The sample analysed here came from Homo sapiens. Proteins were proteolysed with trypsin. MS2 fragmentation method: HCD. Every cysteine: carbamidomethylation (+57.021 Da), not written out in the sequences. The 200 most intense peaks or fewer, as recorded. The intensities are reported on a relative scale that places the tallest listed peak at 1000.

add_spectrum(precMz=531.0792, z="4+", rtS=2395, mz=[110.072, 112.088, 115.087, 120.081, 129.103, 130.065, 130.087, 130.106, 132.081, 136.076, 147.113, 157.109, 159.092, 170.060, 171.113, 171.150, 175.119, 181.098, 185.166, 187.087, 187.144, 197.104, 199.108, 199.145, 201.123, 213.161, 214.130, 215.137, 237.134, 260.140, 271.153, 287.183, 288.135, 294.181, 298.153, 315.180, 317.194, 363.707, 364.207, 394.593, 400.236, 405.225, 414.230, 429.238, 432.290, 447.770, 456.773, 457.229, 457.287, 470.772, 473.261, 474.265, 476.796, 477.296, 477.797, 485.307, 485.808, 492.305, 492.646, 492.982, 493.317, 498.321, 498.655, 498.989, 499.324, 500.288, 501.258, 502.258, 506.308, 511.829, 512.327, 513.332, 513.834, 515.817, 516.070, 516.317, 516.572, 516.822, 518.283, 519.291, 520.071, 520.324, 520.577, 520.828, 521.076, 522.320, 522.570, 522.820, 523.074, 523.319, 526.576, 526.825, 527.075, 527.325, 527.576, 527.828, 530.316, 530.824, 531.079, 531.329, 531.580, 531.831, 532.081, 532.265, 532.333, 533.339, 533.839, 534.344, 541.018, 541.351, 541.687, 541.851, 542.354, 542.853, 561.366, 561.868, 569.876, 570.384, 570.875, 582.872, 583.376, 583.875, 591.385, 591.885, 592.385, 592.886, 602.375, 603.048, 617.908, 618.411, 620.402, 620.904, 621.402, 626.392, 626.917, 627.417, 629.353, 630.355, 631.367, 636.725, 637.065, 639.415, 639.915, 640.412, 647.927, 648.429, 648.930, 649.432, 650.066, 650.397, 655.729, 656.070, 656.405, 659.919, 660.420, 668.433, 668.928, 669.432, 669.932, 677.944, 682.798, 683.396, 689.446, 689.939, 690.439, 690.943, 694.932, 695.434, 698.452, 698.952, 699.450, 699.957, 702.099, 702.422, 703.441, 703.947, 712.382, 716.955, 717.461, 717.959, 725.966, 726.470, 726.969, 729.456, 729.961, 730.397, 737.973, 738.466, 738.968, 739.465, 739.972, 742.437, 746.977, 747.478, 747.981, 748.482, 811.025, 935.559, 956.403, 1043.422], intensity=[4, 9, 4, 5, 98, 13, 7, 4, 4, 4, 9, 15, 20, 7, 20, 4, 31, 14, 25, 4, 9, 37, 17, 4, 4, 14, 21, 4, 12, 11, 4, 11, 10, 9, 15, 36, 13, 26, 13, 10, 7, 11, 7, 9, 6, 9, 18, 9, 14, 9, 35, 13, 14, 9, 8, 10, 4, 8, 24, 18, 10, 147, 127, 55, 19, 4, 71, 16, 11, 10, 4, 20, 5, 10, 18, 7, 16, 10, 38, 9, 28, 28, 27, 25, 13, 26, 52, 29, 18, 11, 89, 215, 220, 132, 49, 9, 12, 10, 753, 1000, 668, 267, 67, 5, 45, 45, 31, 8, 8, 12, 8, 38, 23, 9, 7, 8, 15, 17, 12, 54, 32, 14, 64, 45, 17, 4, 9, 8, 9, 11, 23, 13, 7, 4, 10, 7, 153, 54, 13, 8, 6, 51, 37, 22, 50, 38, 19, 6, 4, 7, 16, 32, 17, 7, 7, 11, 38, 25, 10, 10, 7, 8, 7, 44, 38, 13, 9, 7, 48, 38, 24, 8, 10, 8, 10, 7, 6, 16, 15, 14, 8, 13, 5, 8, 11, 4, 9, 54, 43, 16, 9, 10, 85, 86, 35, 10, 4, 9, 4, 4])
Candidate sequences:
1) GRTWKPTLVILRINRAAR, probability 0.99
Modified residues: none
Calculated monoisotopic mass: 2120.2807 Da
Bonds covered: 12 of 17
From protein: Actin-related protein 2/3 complex subunit 1B (ARPC1B, O15143)
Protein's organism: Homo sapiens
Order taken from the database: L11-R15
Assigned peaks: 112.088 imm R-NH3, 157.109 y1-H2O, 159.092 imm W, 171.113 int PT-CO, 175.119 y1, 181.098 int PT-H2O, 185.166 int LV-CO, 187.144 int TL-CO, 197.104 b2-NH3, 199.108 int PT, 213.161 int LV, 214.130 b2, 215.137 int TL, 260.140 int TW-CO, 271.153 int NR, 287.183 a3, 288.135 int TW, 298.153 b3-NH3, 315.180 b3, 317.194 y3, 363.707 b6++, 364.207 b6++ iso1, 394.593 y10+++, 405.225 b7-H2O++, 414.230 b7++, 432.290 y11+++, 470.772 b8++, 473.261 a4, 474.265 a4 iso1, 476.796 y8-NH3++, 477.296 y8-NH3++ iso1, 477.797 y16++++, 485.307 y8++, 485.808 y8++ iso1, 498.321 y13+++, 498.655 y13+++ iso1, 498.989 y13+++ iso2, 499.324 y13+++ iso3, 501.258 b4, 502.258 b4 iso1, 516.822 y17++++, 526.576 precursor-H2O++++, 526.825 precursor-NH3++++, 527.075 precursor-NH3++++ iso1, 527.325 precursor-NH3++++ iso2, 527.576 precursor-NH3++++ iso3, 531.079 precursor++++, 531.329 precursor++++ iso1, 531.580 precursor++++ iso2, 531.831 precursor++++ iso3, 533.339 y9-NH3++, 533.839 y9-NH3++ iso1, 534.344 y9-NH3++ iso2, 541.018 y14+++, 541.351 y14+++ iso1, 541.687 y14+++ iso2, 541.851 y9++, 542.354 y9++ iso1, 542.853 y9++ iso2, 582.872 y10-NH3++, 583.376 y10-NH3++ iso1, 583.875 y10-NH3++ iso2, 591.385 y10++, 591.885 y10++ iso1, 592.385 y10++ iso2, 592.886 y10++ iso3, 602.375 b15+++, 603.048 y15+++, 629.353 b5, 630.355 b5 iso1, 636.725 y16+++, 637.065 y16+++ iso1, 639.415 y11-NH3++, 639.915 y11-NH3++ iso1, 640.412 y11-NH3++ iso2, 647.927 y11++, 648.429 y11++ iso1, 648.930 y11++ iso2, 649.432 y11++ iso3, 683.396 y6-NH3, 689.446 y12-H2O++, 689.939 y12-NH3++, 690.439 y12-NH3++ iso1, 690.943 y12-NH3++ iso2, 698.452 y12++, 698.952 y12++ iso1, 699.450 y12++ iso2, 699.957 y12++ iso3, 737.973 y13-H2O++, 738.466 y13-NH3++, 738.968 y13-NH3++ iso1, 739.465 y13-NH3++ iso2, 739.972 y13-NH3++ iso3, 746.977 y13++, 747.478 y13++ iso1, 747.981 y13++ iso2, 748.482 y13++ iso3, 811.025 y14++